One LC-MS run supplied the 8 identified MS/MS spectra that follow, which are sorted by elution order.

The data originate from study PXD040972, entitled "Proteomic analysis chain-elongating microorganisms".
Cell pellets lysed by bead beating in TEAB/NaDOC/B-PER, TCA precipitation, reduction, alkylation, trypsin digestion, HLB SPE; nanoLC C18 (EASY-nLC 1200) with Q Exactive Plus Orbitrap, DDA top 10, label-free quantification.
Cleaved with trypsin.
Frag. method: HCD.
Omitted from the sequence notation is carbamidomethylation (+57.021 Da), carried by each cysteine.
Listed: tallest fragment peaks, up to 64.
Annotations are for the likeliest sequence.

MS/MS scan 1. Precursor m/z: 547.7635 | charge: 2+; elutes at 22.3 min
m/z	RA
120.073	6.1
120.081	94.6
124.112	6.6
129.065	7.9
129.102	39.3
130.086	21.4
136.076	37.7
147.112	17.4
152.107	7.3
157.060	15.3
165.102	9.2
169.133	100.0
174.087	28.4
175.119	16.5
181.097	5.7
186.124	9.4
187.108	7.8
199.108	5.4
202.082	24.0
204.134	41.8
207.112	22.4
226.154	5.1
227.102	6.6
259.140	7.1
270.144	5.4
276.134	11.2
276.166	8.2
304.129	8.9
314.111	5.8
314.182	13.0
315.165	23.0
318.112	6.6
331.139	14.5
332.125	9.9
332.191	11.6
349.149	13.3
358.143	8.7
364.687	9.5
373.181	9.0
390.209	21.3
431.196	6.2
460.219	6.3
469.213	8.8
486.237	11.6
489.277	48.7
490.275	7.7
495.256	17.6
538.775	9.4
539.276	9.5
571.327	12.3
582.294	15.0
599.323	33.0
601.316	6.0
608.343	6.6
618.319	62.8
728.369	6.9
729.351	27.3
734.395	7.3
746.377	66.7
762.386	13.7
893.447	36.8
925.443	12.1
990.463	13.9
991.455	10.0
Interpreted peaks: [(175.119, "y1 +R"), (276.166, "y2 +T"), (390.209, "y3 +N"), (489.277, "y4 +V"), (618.319, "y5 +E"), (746.377, "y6 +Q"), (893.447, "y7 +F"), (202.082, "b2 +NS"), (349.149, "b3 +F"), (259.140, "y2-NH3"), (373.181, "y3-NH3"), (728.369, "y6-H2O"), (729.351, "y6-NH3"), (364.687, "y6-H2O++"), (331.139, "b3-H2O"), (332.125, "b3-NH3"), (174.087, "a2"), (276.134, "int(FQ)"), (315.165, "int(VNT)"), (120.081, "immonium F")]
Peptide matches:
1. NSFQEVNTR	almost certain, 99%
Calculated monoisotopic mass: 1093.5152 Da | Stretches of unproven order: N1-S2

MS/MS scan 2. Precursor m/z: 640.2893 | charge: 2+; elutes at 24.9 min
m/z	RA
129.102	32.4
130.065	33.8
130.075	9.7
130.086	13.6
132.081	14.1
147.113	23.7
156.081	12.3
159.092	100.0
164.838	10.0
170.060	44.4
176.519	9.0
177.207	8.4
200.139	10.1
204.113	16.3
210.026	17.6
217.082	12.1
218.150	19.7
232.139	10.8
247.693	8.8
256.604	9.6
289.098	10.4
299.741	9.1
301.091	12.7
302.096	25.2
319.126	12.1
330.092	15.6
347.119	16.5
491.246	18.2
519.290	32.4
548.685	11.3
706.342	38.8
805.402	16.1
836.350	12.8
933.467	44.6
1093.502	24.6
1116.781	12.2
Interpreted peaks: [(147.113, "y1 +K"), (218.150, "y2 +A"), (491.246, "y5 +GSE"), (706.342, "y7 +SQ"), (805.402, "y8 +V"), (933.467, "y10 +GA"), (1093.502, "y11 +C"), (347.119, "b2 +WC"), (129.102, "y1-H2O"), (130.086, "y1-NH3"), (200.139, "y2-H2O"), (319.126, "a2"), (217.082, "int(SE)"), (289.098, "int(CGA)"), (159.092, "immonium W")]
Peptide matches:
1. WCGAVSQGSEAK	almost certain, 99%
Calculated monoisotopic mass: 1278.5663 Da | Stretches of unproven order: G3-A4, S6-Q7, G8-E10

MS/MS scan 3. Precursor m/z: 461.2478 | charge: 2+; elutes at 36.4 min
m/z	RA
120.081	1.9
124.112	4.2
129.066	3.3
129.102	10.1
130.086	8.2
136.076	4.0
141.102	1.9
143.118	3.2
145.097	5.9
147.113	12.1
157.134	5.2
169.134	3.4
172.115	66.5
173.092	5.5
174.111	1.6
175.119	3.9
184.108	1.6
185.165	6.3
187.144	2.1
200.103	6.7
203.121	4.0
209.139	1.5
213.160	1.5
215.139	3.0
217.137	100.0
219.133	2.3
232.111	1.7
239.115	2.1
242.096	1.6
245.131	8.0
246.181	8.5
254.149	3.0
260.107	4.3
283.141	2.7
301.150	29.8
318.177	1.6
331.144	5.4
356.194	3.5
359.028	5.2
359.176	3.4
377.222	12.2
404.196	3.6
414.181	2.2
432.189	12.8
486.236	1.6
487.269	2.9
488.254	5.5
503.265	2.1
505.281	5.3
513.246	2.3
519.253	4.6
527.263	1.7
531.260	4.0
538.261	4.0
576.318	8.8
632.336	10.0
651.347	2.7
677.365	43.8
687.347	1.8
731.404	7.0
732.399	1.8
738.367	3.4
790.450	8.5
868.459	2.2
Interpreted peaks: [(147.113, "y1 +K"), (246.181, "y2 +V"), (377.222, "y3 +M"), (505.281, "y4 +Q"), (576.318, "y5 +A"), (677.365, "y6 +T"), (790.450, "y7 +I"), (245.131, "b2 +MI"), (129.102, "y1-H2O"), (130.086, "y1-NH3"), (487.269, "y4-H2O"), (488.254, "y4-NH3"), (527.263, "b5-H2O"), (217.137, "a2"), (145.097, "int(TA-CO)"), (173.092, "int(TA)"), (187.144, "int(IT-CO)"), (200.103, "int(AQ)"), (215.139, "int(IT)"), (232.111, "int(QM-CO)"), (260.107, "int(QM)"), (283.141, "int(TAQ-H2O)"), (301.150, "int(TAQ)"), (331.144, "int(AQM)"), (359.176, "int(QMV)"), (432.189, "int(TAQM)")]
Peptide matches:
1. MITAQMVK	almost certain, 99%
Calculated monoisotopic mass: 920.4823 Da | Stretches of unproven order: none
Likely also present: VLTTTHVLSGAER, 3+, precursor 461.92. Ions: y1 175.119, b2 213.160, y5 519.253, y6 632.336, y7 731.404, y8 868.459

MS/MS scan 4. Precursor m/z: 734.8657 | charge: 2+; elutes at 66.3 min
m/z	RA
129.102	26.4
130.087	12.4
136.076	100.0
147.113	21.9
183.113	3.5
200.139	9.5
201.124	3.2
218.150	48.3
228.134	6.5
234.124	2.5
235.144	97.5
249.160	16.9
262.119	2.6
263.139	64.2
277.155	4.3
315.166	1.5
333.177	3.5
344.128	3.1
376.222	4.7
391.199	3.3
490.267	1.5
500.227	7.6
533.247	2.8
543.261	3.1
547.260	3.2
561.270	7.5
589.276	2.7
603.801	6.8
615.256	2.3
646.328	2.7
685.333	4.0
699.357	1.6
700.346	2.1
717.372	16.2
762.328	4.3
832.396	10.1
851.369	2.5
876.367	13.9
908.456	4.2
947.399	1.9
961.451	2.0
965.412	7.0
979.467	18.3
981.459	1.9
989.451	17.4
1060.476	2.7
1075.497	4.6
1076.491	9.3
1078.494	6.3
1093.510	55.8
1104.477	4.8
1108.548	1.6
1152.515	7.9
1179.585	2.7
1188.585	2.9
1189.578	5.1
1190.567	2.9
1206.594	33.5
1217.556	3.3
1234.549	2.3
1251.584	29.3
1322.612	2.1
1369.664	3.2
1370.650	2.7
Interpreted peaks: [(147.113, "y1 +K"), (218.150, "y2 +A"), (333.177, "y3 +D"), (561.270, "y5 +PM"), (717.372, "y6 +R"), (832.396, "y7 +D"), (979.467, "y8 +F"), (1093.510, "y9 +N"), (547.260, "y9++"), (1206.594, "y10 +I"), (603.801, "y10++"), (1369.664, "y11 +Y"), (685.333, "y11++"), (263.139, "b2 +VY"), (376.222, "b3 +I"), (490.267, "b4 +N"), (908.456, "b7 +FDR"), (1251.584, "b10 +PMD"), (1322.612, "b11 +A"), (129.102, "y1-H2O"), (130.087, "y1-NH3"), (200.139, "y2-H2O"), (201.124, "y2-NH3"), (315.166, "y3-H2O"), (543.261, "y5-H2O"), (699.357, "y6-H2O"), (700.346, "y6-NH3"), (961.451, "y8-H2O"), (1075.497, "y9-H2O"), (1076.491, "y9-NH3"), (1188.585, "y10-H2O"), (1189.578, "y10-NH3"), (1234.549, "b10-NH3"), (235.144, "a2"), (228.134, "int(IN)"), (234.124, "int(NF-CO)"), (249.160, "int(YI-CO)"), (262.119, "int(NF)"), (277.155, "int(YI)"), (344.128, "int(PMD)"), (391.199, "int(YIN)"), (500.227, "int(DRPM)"), (533.247, "int(NFDR)"), (136.076, "immonium Y")]
Peptide matches:
1. VYINFDRPMDAK	almost certain, 99%
Calculated monoisotopic mass: 1467.7180 Da | Stretches of unproven order: P8-M9

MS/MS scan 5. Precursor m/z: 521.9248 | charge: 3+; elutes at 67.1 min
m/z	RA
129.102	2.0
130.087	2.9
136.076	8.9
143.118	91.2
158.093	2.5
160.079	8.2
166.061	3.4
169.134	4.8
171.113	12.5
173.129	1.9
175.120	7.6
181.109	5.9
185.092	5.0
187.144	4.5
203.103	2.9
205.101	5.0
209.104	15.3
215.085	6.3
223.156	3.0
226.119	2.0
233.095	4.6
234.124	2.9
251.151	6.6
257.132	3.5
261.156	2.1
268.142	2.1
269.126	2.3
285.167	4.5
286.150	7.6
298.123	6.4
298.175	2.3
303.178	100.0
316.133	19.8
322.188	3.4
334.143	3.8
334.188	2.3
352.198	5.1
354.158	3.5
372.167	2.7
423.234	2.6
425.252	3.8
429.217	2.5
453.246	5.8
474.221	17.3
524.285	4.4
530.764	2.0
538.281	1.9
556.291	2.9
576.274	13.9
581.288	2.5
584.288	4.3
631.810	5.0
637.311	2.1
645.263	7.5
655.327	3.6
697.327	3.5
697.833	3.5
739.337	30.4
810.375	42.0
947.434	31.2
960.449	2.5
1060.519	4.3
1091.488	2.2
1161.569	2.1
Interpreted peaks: [(175.120, "y1 +R"), (303.178, "y2 +Q"), (576.274, "y5 +TGD"), (739.337, "y6 +Y"), (810.375, "y7 +A"), (947.434, "y8 +H"), (474.221, "y8++"), (1060.519, "y9 +I"), (530.764, "y9++"), (1161.569, "y10 +T"), (581.288, "y10++"), (631.810, "y11++ +T"), (697.327, "y12++ +M"), (171.113, "b2 +GL"), (158.093, "y1-NH3"), (285.167, "y2-H2O"), (286.150, "y2-NH3"), (143.118, "a2"), (181.109, "int(HA-CO)"), (185.092, "int(TT-H2O)"), (203.103, "int(TT)"), (205.101, "int(MT-CO)"), (209.104, "int(HA)"), (215.085, "int(MT-H2O)"), (223.156, "int(IH-CO)"), (233.095, "int(MT)"), (251.151, "int(IH)"), (316.133, "int(MTT-H2O)"), (322.188, "int(IHA)"), (334.143, "int(MTT)"), (334.188, "int(TIH-H2O)"), (352.198, "int(TIH)"), (372.167, "int(HAY)"), (423.234, "int(TIHA)"), (453.246, "int(TTIH)"), (136.076, "immonium Y"), (697.833, "y12++ isotope")]
Peptide matches:
1. GLMTTIHAYTGDQR	almost certain, 99%
Calculated monoisotopic mass: 1562.7511 Da | Stretches of unproven order: G1-L2, T10-D12

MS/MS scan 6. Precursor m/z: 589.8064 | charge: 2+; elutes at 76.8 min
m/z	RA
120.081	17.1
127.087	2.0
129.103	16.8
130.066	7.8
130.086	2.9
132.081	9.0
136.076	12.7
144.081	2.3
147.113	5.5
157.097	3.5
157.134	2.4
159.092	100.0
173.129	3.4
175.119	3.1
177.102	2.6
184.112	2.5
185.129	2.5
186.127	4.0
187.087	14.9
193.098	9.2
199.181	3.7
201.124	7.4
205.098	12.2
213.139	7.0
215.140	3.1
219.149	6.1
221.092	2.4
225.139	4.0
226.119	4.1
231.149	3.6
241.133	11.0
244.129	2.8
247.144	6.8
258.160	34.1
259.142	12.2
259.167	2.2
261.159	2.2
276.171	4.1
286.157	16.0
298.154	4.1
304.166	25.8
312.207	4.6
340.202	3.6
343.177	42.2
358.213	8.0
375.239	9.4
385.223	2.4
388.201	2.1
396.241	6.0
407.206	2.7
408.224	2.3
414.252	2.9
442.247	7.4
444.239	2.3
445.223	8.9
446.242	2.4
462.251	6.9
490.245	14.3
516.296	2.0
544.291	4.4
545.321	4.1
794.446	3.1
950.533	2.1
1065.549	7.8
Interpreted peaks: [(147.113, "y1 +K"), (261.159, "y2 +N"), (408.224, "y3 +F"), (201.124, "b2 +LS"), (129.103, "y1-H2O"), (130.086, "y1-NH3"), (244.129, "y2-NH3"), (173.129, "a2"), (120.081, "immonium F")]
Peptide matches:
1. LSLLNDDFNK	highly likely, 90%
Calculated monoisotopic mass: 1177.5979 Da | Stretches of unproven order: L1-S2, L3-D7

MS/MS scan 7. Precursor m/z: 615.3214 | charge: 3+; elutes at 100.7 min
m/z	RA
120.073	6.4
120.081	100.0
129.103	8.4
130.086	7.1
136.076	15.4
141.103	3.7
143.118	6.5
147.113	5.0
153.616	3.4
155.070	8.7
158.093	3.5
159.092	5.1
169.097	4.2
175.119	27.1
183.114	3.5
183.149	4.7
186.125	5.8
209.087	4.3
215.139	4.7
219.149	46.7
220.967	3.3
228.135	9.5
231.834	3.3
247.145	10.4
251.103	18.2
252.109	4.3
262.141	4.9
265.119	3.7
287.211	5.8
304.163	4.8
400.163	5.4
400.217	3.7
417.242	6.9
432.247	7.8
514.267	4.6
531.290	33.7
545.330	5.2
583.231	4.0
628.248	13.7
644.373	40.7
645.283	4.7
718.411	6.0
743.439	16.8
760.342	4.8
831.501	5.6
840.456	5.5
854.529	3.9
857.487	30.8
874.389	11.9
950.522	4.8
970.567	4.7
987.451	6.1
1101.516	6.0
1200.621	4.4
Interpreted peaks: [(175.119, "y1 +R"), (304.163, "y2 +E"), (417.242, "y3 +L"), (531.290, "y4 +N"), (644.373, "y5 +L"), (743.439, "y6 +V"), (857.487, "y7 +N"), (970.567, "y8 +I"), (247.145, "b2 +FV"), (760.342, "b6"), (874.389, "b7 +N"), (1101.516, "b9 +IN"), (158.093, "y1-NH3"), (400.217, "y3-NH3"), (514.267, "y4-NH3"), (840.456, "y7-NH3"), (219.149, "a2"), (228.135, "int(NI)"), (252.109, "int(HN)"), (400.163, "int(FDH)"), (120.081, "immonium F")]
Peptide matches:
1. FVFDHNNINVLNLER	almost certain, 99%
Calculated monoisotopic mass: 1842.9377 Da | Stretches of unproven order: F1-V2, F3-N6

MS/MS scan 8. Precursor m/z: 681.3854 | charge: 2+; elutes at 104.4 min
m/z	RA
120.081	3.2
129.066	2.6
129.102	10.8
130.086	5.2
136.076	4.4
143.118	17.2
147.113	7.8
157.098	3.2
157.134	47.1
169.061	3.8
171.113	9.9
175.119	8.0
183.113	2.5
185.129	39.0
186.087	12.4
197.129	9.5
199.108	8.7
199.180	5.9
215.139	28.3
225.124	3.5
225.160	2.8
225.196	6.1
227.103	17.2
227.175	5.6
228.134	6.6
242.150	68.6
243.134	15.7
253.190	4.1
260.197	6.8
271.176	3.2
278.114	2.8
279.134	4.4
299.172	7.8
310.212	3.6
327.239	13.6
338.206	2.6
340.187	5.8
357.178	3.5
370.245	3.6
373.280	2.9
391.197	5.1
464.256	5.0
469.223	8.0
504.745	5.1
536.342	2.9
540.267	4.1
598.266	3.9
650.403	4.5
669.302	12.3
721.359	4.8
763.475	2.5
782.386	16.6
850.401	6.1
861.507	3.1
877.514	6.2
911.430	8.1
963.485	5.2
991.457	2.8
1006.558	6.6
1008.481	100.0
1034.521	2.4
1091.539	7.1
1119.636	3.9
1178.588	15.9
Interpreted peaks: [(147.113, "y1 +K"), (260.197, "y2 +L"), (373.280, "y3 +I"), (536.342, "y4 +Y"), (763.475, "y6 +IN"), (877.514, "y7 +N"), (1006.558, "y8 +E"), (1119.636, "y9 +L"), (243.134, "b2 +EL"), (129.102, "y1-H2O"), (130.086, "y1-NH3"), (225.124, "b2-H2O"), (338.206, "b3-H2O"), (215.139, "a2"), (136.076, "immonium Y")]
Peptide matches:
1. ELLENINYILK	highly likely, 90%
Calculated monoisotopic mass: 1360.7602 Da | Stretches of unproven order: E1-L2, I6-N7